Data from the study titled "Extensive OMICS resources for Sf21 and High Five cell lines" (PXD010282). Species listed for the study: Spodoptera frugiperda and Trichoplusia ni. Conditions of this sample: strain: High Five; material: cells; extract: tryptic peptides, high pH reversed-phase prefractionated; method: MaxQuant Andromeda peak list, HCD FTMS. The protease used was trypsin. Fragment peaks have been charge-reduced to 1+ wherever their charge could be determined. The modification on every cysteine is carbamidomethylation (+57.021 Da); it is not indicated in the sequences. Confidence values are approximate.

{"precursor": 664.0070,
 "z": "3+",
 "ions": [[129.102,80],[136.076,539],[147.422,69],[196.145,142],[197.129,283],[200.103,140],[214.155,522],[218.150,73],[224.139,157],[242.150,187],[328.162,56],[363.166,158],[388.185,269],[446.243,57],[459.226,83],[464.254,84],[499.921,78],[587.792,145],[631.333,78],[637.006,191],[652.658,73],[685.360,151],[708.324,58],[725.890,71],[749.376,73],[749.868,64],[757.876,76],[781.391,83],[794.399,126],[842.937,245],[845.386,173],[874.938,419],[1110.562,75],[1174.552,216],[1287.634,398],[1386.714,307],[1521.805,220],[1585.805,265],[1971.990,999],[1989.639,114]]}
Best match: QLYAQVISNKHEDVM(ox)AK
Estimated confidence: confident
Other candidates: none
Share of listed intensity explained: 67%
From protein: 26S proteasome non-ATPase regulatory subunit 1 (LOC118267453, A0A2H1W0Q6)
Position in protein: 715-731
Organism: Spodoptera frugiperda
Ions assigned: [(136.076, "imm. Y"), (214.155, "a2"), (874.938, "y15 2+"), (1287.634, "y11"), (1386.714, "y12"), (388.185, "b3-NH3"), (1585.805, "y14"), (842.937, "y15-CH4SO 2+"), (1521.805, "y14-CH4SO"), (1174.552, "y10"), (242.150, "b2"), (845.386, "y7"), (363.166, "internal-YAQ"), (224.139, "b2-H2O"), (685.360, "b6-H2O"), (200.103, "internal-AQ"), (464.254, "y4"), (459.226, "b4-NH3"), (129.102, "y1-H2O"), (757.876, "y13 2+"), (1110.562, "y10-CH4SO"), (218.150, "y2"), (749.376, "y13-NH3 2+"), (725.890, "y13-CH4SO 2+"), (708.324, "y6"), (446.243, "y4-H2O")]